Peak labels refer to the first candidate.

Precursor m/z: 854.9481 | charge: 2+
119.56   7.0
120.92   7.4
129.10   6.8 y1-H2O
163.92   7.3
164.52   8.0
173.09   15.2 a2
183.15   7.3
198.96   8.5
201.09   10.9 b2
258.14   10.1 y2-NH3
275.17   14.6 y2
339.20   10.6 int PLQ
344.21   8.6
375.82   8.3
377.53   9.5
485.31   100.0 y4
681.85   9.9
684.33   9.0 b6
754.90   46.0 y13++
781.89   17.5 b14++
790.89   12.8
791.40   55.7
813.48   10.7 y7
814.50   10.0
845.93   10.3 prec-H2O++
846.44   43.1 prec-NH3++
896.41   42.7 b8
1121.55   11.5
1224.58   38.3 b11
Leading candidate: AEPTREPDKAEPLQK (confidence 0.90)
Elemental formula: C73H121N21O26
Theoretical neutral mass: 1707.8792 Da
Explained intensity: 69%
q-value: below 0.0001
Residues whose order the peaks leave open: A1-E2, P3-E6, P7-D8, K9-E11, P12-L13

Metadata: The sample is from Trichoplax sp. H2. Experimental condition: material: whole animals. For digestion, trypsin was used. Note that the data were acquired on Q Exactive with HCD fragmentation.